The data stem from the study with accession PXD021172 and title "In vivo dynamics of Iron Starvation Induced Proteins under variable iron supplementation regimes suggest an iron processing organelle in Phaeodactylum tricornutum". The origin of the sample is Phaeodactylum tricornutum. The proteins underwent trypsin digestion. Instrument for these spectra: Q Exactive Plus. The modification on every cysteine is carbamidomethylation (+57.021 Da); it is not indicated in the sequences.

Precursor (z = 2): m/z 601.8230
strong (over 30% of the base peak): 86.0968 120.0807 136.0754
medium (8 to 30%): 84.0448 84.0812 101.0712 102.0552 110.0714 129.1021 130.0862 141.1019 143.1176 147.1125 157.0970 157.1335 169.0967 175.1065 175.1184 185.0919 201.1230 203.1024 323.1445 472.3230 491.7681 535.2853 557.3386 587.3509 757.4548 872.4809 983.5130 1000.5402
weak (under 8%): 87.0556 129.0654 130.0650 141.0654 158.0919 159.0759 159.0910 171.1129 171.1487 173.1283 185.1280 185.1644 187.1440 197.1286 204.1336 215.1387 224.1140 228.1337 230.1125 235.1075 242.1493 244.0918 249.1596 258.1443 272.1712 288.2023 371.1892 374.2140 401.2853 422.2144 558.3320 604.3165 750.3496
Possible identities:
- TTQDGIDAILR - almost certain, 99%
PTMs: none
Calculated monoisotopic mass: 1201.6303 Da
Bonds covered: 8 of 10
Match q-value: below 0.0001
Source protein: Replication factor C C-terminal domain-containing protein (PTTT1_LOCUS38300, A0A8J9TIE7)
Protein's organism: Phaeodactylum tricornutum
Residues the ladder does not order: G5-I6
Fragment annotation: Q-NH3 immonium at 84.0448, L/I immonium at 86.0968, Q immonium at 101.0712, y1-NH3+ at 158.0919, a2+ at 175.1065, y1+ at 175.1184, b2-H2O+ at 185.0919, b2+ at 203.1024, y2+ at 288.2023, y3+ at 401.2853, y4+ at 472.3230, y9-H2O++ at 491.7681, y5+ at 587.3509, y7+ at 757.4548, y8+ at 872.4809, y9-NH3+ at 983.5130, y9+ at 1000.5402